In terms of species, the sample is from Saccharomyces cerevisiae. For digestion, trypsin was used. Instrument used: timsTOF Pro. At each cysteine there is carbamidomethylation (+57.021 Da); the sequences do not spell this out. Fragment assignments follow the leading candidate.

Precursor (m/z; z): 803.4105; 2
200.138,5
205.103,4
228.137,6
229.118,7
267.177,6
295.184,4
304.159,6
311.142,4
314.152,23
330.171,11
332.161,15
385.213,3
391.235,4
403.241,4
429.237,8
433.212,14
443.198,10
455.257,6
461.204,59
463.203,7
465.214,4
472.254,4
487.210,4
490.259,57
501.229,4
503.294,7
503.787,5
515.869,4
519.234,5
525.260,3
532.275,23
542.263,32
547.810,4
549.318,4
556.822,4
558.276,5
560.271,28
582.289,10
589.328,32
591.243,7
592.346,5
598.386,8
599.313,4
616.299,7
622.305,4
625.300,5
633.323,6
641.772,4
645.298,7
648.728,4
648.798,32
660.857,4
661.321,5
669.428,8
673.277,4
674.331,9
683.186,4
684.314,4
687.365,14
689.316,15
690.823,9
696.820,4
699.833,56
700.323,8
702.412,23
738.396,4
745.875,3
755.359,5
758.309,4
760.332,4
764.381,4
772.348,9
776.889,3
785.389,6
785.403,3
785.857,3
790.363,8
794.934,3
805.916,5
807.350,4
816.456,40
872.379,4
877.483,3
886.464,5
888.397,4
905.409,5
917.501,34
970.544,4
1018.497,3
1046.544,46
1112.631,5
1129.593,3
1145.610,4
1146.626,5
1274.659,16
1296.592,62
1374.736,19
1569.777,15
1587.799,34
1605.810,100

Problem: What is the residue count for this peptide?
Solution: Residues: 14.

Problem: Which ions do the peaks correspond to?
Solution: 229.118 [int(VE)], 304.159 [y2], 314.152 [b3-H2O], 332.161 [b3], 433.212 [a4], 443.198 [b4-H2O], 461.204 [b4], 472.254 [y4-H2O], 490.259 [y4], 532.275 [a5], 542.263 [b5-H2O], 560.271 [b5], 589.328 [y5], 661.321 [a6], 687.365 [y12^2], 689.316 [b6], 702.412 [y6], 772.348 [b7-H2O], 790.363 [b7], 816.456 [y7], 917.501 [y8], 1046.544 [y9], 1145.610 [y10], 1274.659 [y11], 1605.810 [precursor]

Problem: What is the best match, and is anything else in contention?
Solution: MTVEVETNIVSVER
Certainty: confident

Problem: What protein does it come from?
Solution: Metal resistance protein YCF1 (YCF1, P39109), residues 1229 to 1242.

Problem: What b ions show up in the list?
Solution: b3, b4, b5, b6 and b7.

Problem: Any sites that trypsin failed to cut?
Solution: Count: 0.

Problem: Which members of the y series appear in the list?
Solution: y2, y4, y5, y6, y7, y8, y9, y10, y11 and y12.